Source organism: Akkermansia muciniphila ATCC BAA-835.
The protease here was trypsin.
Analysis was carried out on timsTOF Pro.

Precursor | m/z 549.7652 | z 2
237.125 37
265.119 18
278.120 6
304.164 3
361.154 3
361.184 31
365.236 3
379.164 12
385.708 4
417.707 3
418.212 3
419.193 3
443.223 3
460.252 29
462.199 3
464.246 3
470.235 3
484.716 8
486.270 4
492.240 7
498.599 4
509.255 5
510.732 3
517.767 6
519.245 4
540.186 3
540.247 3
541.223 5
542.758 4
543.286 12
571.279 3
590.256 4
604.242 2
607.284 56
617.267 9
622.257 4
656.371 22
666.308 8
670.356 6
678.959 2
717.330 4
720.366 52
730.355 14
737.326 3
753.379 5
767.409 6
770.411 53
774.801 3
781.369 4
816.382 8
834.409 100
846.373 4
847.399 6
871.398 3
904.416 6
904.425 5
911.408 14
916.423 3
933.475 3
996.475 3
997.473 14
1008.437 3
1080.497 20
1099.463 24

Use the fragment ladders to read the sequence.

The precursor at m/z 549.7652, charge 2+, has a neutral mass of 1097.516 Da.

From the C-terminus, the y series, with water plus one proton (19.018) as its origin:
y2 304.164: +285.146 = a gap (could be E + R, or V + W, in either order)
y3 361.184: +57.020 = G
y4 460.252: +99.068 = V
y5 607.284: +147.032 = M(+15.99)
y6 720.366: +113.082 = L/I
y7 834.409: +114.043 = N
y8 997.473: +163.064 = Y
From the last y ion to the intact peptide (MH+): 101.05 = T

Starting from a proton (1.007), the b series reads from the N-terminus:
b2 265.119: +264.112 = a gap (could be T + Y, in either order)
b3 379.164: +114.045 = N
b4 492.240: +113.076 = L/I

Sequence with mass gaps: TYNLM[Oxidation]VG[285.146 Da]. Each L may be isoleucine.

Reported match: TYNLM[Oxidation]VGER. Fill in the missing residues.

- ER: calculated 285.144, observed 285.146
Calculated mass 1097.518 Da; observed 1097.516 Da.

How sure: near certain, 99%
Identified fragments:
y2	304.164
y3	361.184
y4	460.252
y5	607.284
y6	720.366
y7	834.409
y7^2+	417.707
y8	997.473
b2	265.119
b3	379.164
b4	492.240
y4-17	443.223
y5-64	543.286
y5-17	590.256
y6-64	656.371
y7-64	770.411
y7-64^2+	385.708
y8-64	933.475
b3-18	361.154
b5-17	622.257
a2	237.125
a4	464.246
parent-64^2+	517.767